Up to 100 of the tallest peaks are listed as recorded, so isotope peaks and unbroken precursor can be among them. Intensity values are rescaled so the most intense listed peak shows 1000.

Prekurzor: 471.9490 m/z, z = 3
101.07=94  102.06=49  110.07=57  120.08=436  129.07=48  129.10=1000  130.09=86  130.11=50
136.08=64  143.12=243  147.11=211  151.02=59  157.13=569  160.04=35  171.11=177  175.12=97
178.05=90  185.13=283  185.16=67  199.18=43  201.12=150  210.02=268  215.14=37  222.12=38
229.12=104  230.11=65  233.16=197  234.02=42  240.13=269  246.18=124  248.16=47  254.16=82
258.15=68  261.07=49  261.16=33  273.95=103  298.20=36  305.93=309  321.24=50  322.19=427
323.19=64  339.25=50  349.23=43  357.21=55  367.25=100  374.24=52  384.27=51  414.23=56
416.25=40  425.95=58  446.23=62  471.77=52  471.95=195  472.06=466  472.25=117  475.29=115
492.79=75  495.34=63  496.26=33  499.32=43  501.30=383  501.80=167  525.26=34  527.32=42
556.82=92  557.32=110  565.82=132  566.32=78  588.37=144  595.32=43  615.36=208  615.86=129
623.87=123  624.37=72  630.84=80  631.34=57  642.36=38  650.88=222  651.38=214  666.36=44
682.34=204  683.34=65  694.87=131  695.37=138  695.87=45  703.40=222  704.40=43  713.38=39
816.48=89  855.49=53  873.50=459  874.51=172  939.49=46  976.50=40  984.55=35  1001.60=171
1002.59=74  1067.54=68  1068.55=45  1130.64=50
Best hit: LAVEKGIDLTQVK [very high, 99%]
PTMs: none
Molecular formula: C63H112N16O20
Monoisotopic mass: 1412.8239 Da
Mass error: +0.9 ppm
Explained intensity: 50%
Bond coverage: 12 of 12
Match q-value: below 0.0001
Source protein: Dihydrolipoyllysine-residue acetyltransferase component of pyruvate dehydrogenase complex, mitochondrial (DLAT, P10515)
Location: 364-376
Order not fixed by the main ion series: none
Ions assigned: {"147.11": "y1+", "246.18": "y2+", "374.24": "y3+", "475.29": "y4+", "588.37": "y5+", "703.40": "y6+", "816.48": "y7+", "873.50": "y8+", "1001.60": "y9+", "501.30": "y9++", "1130.64": "y10+", "565.82": "y10++", "615.36": "y11++", "650.88": "y12++", "185.13": "b2+", "129.10": "y1-H2O+", "130.09": "y1-NH3+", "357.21": "y3-NH3+", "855.49": "y8-H2O+", "492.79": "y9-NH3++", "556.82": "y10-H2O++", "557.32": "y10-NH3++", "642.36": "y12-NH3++", "157.13": "a2+", "471.95": "p+++", "414.23": "int VEKG", "101.07": "immonium Q", "102.06": "immonium E", "130.11": "y1-H2O+ iso1", "501.80": "y9++ iso1", "566.32": "y10++ iso1", "615.86": "y11++ iso1", "651.38": "y12++ iso1", "704.40": "y6+ iso1", "874.51": "y8+ iso1", "1002.59": "y9+ iso1"}

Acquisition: The study covers Homo sapiens and Mus musculus. Digestion protease: trypsin. Note that the instrument was Q Exactive.